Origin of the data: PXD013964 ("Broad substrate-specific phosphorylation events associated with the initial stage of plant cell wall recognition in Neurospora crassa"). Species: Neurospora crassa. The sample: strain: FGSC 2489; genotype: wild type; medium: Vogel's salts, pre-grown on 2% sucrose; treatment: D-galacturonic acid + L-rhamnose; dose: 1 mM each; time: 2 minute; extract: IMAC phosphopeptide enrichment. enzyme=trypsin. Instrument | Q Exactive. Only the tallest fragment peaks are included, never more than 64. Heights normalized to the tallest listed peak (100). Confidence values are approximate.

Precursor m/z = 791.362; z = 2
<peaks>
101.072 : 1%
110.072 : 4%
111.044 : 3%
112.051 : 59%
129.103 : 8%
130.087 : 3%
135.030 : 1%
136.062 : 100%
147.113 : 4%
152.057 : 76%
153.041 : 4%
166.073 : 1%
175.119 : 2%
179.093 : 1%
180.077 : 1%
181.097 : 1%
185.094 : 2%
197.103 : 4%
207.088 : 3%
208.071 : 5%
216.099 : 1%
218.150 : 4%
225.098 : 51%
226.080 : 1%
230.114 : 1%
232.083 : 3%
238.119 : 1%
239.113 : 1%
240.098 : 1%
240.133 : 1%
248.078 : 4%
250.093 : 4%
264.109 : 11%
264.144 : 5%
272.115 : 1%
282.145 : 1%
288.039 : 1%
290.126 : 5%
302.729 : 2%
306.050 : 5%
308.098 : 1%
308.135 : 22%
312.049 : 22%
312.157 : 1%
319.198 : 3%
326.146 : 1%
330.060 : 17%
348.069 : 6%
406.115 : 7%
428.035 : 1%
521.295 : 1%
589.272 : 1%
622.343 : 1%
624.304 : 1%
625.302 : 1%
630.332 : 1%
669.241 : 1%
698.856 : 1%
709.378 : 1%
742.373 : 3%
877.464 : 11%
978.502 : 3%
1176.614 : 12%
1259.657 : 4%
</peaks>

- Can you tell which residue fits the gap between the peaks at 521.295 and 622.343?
  Observed difference: 101.048. Matching residue: threonine (T). Residue mass: 101.048.

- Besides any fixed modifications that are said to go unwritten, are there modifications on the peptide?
  Yes: phosphorylation on T3.

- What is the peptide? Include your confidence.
  SHT(+79.97)PTTPASTTTTAK (99%)

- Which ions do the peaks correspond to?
  y(1) (147.113), y(2) (218.150), y(3) (319.198), y(5) (521.295), y(6) (622.343), y(7) (709.378), y(9) (877.464), y(10) (978.502), y(12) (1176.614), b(2) (225.098), b(3) (406.115), y(1)-18 (129.103), y(1)-17 (130.087), y(13)-98 (1259.657), y(13)-98^2 (630.332), y(14)-98^2 (698.856), b(2)-18 (207.088), b(3)-98 (308.135), a(2) (197.103), precursor-98^2 (742.373), immonium H (110.072)

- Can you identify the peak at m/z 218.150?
  The signal at m/z 218.150 is annotated y(2): the last 2 residues (AK), charge 1+.

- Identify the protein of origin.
  DH domain-containing protein (NCU10282, A7UW66), residues 698 to 712.